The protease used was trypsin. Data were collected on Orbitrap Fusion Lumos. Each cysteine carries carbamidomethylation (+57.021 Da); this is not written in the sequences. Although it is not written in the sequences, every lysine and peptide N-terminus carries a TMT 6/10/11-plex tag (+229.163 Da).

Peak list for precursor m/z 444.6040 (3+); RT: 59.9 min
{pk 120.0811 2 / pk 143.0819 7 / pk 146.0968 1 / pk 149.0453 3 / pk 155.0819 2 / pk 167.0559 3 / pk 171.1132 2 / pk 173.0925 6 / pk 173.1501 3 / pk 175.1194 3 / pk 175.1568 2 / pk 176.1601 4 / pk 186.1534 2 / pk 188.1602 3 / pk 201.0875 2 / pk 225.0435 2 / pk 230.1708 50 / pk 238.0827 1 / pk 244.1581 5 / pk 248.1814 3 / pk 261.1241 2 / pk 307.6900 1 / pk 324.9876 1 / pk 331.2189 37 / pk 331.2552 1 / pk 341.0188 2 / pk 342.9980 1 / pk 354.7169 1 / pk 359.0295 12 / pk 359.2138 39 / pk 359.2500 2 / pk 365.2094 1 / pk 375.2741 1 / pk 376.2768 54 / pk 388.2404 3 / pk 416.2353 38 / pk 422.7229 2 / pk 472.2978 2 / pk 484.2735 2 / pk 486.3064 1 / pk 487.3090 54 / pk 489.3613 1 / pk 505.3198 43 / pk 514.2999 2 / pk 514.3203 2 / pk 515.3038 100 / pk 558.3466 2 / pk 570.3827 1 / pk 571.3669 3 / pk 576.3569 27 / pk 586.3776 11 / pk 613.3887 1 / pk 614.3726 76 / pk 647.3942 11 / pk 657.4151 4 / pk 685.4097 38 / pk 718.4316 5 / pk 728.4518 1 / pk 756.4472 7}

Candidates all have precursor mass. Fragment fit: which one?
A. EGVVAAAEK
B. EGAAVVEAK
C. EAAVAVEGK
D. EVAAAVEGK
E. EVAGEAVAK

Choice A (EGVVAAAEK). In terms of matched b and y ions, the counts are 11 for A, 5 for B, 2 for C, 2 for D and 2 for E.

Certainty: 0.99
Matched peaks:
143.0819  AA internal
171.1132  VA internal
173.0925  AE-28 internal
201.0875  AE internal
230.1708  cleaved tag
244.1581  y2-18^2
331.2189  a1
359.2138  b1
359.2500  y1-17
376.2768  y1
388.2404  a2
416.2353  b2
487.3090  a3
505.3198  y2
515.3038  b3
558.3466  y3-18
576.3569  y3
586.3776  a4
614.3726  b4
647.3942  y4
657.4151  a5
685.4097  b5
718.4316  y5
728.4518  a6
756.4472  b6